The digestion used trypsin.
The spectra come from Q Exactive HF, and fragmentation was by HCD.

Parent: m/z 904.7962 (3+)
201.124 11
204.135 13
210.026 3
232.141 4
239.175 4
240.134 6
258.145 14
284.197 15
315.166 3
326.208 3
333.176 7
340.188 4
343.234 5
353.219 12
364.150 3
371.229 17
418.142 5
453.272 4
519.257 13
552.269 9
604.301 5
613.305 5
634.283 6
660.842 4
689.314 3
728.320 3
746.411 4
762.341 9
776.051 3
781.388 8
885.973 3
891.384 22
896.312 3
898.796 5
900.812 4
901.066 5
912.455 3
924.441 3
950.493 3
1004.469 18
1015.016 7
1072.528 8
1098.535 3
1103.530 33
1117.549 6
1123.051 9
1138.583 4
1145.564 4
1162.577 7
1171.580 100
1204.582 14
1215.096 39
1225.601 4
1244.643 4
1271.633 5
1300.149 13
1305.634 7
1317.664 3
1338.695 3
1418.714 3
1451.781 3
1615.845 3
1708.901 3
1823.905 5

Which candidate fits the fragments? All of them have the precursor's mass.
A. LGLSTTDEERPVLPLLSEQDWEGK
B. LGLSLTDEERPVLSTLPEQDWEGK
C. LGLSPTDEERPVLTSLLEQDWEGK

Option C.

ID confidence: high
Explained peaks: y2 = 204.135, y3 = 333.176, y4 = 519.257, y5 = 634.283, y6 = 762.341, y7 = 891.384, y8 = 1004.469, y9 = 1117.549, y10 = 1204.582, y11 = 1305.634, y12 = 1418.714, y15++ = 885.973, y16++ = 950.493, y17++ = 1015.016, y18++ = 1072.528, y19++ = 1123.051, y20++ = 1171.580, y21++ = 1215.096, y22++ = 1271.633, y23++ = 1300.149, b3 = 284.197, b4 = 371.229, b10 = 1098.535, b16 = 1708.901, y3-H2O = 315.166, y20-H2O++ = 1162.577, b4-H2O = 353.219, a4 = 343.234, precursor-H2O+++ = 898.796, internal LS = 201.124, internal GLS-H2O = 240.134, internal GLS = 258.145, internal PTDEER = 728.320